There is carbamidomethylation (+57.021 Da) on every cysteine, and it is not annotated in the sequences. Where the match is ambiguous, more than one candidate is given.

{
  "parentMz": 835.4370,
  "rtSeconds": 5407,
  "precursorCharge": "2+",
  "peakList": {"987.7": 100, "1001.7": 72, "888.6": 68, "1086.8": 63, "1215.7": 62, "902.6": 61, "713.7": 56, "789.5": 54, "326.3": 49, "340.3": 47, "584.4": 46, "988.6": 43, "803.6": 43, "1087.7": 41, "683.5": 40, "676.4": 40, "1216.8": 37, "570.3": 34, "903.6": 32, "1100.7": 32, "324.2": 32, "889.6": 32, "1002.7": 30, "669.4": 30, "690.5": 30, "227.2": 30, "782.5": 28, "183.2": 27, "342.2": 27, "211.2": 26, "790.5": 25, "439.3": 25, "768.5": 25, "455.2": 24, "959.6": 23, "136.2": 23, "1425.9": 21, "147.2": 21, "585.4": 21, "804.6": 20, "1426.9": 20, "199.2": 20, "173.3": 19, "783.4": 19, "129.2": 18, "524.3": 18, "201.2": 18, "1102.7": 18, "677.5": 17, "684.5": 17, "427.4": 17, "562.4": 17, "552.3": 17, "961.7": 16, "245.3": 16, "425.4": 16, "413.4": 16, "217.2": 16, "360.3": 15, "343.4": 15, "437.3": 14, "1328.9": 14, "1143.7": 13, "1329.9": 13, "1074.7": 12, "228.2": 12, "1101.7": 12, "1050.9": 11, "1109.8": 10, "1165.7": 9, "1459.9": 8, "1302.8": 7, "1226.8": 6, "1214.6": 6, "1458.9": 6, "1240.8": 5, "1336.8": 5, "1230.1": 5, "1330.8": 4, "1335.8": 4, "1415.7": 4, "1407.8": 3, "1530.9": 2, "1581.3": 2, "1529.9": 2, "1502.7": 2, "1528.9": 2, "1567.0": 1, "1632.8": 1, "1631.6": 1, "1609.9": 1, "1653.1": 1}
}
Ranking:
* (+42.01)-DSPLEVVVLNDSGGVK (80%)
Observed mass: 1668.859 Da
Explained peaks: 987.7 is y_10; 888.6 is y_9; 1086.8 is y_11; 1215.7 is y_12; 713.7 is y_14 2+; 789.5 is y_8; 584.4 is b_5; 988.6 is y_10 isotope; 1087.7 is y_11 isotope; 683.5 is b_6; 676.4 is y_7; 1216.8 is y_12 isotope; 324.2 is b_3-H2O; 889.6 is y_9 isotope; 227.2 is b_2-H2O; 782.5 is b_7; 342.2 is b_3; 790.5 is y_8 isotope; 455.2 is b_4; 1425.9 is y_14; 147.2 is y_1; 585.4 is b_5 isotope; 1426.9 is y_14 isotope; 129.2 is y_1-H2O; 677.5 is y_7 isotope; 684.5 is b_6 isotope; 427.4 is a_4; 562.4 is y_6; 245.3 is b_2; 217.2 is a_2; 360.3 is y_4; 437.3 is b_4-H2O; 1328.9 is y_13; 1329.9 is y_13 isotope

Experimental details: Source species: Arabidopsis thaliana. Conditions of this sample: material: seedlings; time: 10 days old. Enzyme: trypsin. Instrument = Orbitrap Fusion. The fragment scans are low resolution (about ±0.5 m/z).